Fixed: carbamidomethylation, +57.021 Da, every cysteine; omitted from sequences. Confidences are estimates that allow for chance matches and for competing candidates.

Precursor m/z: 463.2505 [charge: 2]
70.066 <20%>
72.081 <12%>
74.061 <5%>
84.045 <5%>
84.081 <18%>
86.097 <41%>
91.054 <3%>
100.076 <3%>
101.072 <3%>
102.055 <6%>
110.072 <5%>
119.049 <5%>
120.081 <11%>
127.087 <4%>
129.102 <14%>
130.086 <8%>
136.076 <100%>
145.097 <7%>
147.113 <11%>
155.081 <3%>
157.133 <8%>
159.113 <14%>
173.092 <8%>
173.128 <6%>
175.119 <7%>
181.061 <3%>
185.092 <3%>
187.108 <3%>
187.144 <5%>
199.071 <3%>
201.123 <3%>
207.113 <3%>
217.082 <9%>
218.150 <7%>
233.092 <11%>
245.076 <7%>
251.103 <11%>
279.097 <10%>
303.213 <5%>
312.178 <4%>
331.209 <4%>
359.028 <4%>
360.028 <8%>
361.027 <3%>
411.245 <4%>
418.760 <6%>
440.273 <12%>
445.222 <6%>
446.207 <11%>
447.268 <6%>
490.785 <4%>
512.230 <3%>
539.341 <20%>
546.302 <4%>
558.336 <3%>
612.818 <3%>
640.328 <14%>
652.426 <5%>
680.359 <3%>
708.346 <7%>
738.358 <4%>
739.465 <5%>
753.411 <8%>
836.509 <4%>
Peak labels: immonium T = 74.061; immonium K-NH3 = 84.081; immonium L/I = 86.097; y1-H2O = 129.102; y1-NH3 = 130.086; a2 = 145.097; y1 = 147.113; b2-H2O = 155.081; b2 = 173.092; y2-NH3 = 201.123; y2 = 218.150; y6 = 640.328; y7 = 753.411
Putative peptide: ATISALEAK, carrying a sodium ion in place of a proton (+21.982 Da) at an undetermined site [tentative]

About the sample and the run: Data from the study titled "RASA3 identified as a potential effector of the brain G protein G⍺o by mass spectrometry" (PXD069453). Organism of origin: Mus musculus. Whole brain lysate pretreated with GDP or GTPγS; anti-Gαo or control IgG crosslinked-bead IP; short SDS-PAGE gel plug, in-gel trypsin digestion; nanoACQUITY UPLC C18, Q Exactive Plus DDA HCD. Sample conditions: material: whole brain lysate immunoprecipitate; treatment: anti-Gαo IP, GTPγS; dose: 100 µM nucleotide; extract: gel plug in-gel tryptic digest. Digestion: trypsin. Instrument = Q Exactive Plus.